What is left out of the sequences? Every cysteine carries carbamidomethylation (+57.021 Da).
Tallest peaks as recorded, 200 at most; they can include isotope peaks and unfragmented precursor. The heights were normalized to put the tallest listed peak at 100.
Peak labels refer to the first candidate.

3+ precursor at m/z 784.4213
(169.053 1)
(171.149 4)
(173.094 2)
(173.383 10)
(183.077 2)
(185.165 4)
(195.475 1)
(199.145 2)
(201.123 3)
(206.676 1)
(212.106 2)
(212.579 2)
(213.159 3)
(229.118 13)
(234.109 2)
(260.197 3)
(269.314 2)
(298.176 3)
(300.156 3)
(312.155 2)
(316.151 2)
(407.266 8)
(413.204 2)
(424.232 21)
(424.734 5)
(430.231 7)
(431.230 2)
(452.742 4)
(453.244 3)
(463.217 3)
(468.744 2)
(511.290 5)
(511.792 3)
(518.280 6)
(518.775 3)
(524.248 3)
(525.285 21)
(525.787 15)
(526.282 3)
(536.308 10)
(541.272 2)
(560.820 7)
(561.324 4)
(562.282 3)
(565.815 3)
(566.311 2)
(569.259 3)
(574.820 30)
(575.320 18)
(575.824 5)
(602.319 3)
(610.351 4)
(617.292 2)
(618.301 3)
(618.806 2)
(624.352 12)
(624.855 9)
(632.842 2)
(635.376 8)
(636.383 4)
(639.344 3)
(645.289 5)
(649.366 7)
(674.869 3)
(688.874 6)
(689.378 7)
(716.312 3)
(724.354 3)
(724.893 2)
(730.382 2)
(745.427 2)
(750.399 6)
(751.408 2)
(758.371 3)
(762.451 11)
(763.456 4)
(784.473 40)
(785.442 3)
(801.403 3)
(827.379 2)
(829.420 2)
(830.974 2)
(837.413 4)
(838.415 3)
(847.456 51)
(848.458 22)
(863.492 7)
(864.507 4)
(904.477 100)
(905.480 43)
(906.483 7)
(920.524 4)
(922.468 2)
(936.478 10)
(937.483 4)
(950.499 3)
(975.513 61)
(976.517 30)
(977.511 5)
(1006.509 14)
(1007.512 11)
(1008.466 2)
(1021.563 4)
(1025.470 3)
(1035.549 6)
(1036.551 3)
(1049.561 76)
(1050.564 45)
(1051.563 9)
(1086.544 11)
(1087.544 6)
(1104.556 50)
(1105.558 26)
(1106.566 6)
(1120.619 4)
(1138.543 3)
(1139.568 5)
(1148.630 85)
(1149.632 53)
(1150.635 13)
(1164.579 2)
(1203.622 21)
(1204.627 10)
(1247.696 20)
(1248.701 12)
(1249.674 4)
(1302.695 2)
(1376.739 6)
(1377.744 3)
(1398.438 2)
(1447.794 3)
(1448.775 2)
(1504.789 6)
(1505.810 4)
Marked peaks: 904.477 = y8, 1148.630 = b11, 1049.561 = b10, 975.513 = y9, 1149.632 = b11 13C, 847.456 = y7, 1104.556 = y10, 1050.564 = b10 13C, 905.480 = y8 13C, 976.517 = y9 13C, 574.820 = b11 2+, 1105.558 = y10 13C, 848.458 = y7 13C, 1203.622 = y11, 525.285 = b10 2+, 424.232 = y7 2+, 1247.696 = b12, 575.320 = b11 2+ 13C, 525.787 = b10 2+ 13C, 229.118 = internal-EV, 1150.635 = b11 13C2, 624.352 = b12 2+, 1248.701 = b12 13C, 762.451 = b7, 1086.544 = y10-H2O, 536.308 = y4, 1204.627 = y11 13C, 624.855 = b12 2+ 13C, 1051.563 = b10 13C2, 407.266 = y3, 635.376 = y5, 863.492 = b8, 689.378 = b13 2+ 13C, 906.483 = y8 13C2, 649.366 = b6, 1087.544 = y10-H2O 13C, 1106.566 = y10 13C2, 1504.789 = b15, 688.874 = b13 2+, 1376.739 = b13, 750.399 = y6, 575.824 = b11 2+ 13C2, 424.734 = y7 2+ 13C, 977.511 = y9 13C2, 452.742 = y8 2+, 763.456 = b7 13C, 920.524 = b9, 1021.563 = a10, 171.149 = internal-VV-CO, 185.165 = a2, 636.383 = y5 13C, 602.319 = y11 2+, 1377.744 = b13 13C, 201.123 = internal-EV-CO, 300.156 = internal-VEA, 260.197 = y2, 213.159 = b2, 565.815 = b11-H2O 2+, 453.244 = y8 2+ 13C, 1302.695 = y12, 751.408 = y6 13C, 199.145 = internal-VV, 312.155 = internal-PDV
Proposed peptide: LVLGHEITGEVVEAGPDVEFIK
Certainty: 99%
Chemical formula: C107H171N25O34
Theoretical neutral mass: 2350.2420 Da
Share of listed intensity explained: 79%
Cleavages seen: 16 of 21
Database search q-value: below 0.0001
From protein: Glutathione-independent formaldehyde dehydrogenase (fdhA, A0A0D8FW21)
Protein positions: 73-94
Specificity: one end was not made by the enzyme

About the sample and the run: The sample material stems from Ferrimicrobium acidiphilum DSM 19497. Sample details: strain: DSM 19497; material: cells. Protease used: trypsin. Note that the data were acquired on Orbitrap Fusion with HCD fragmentation.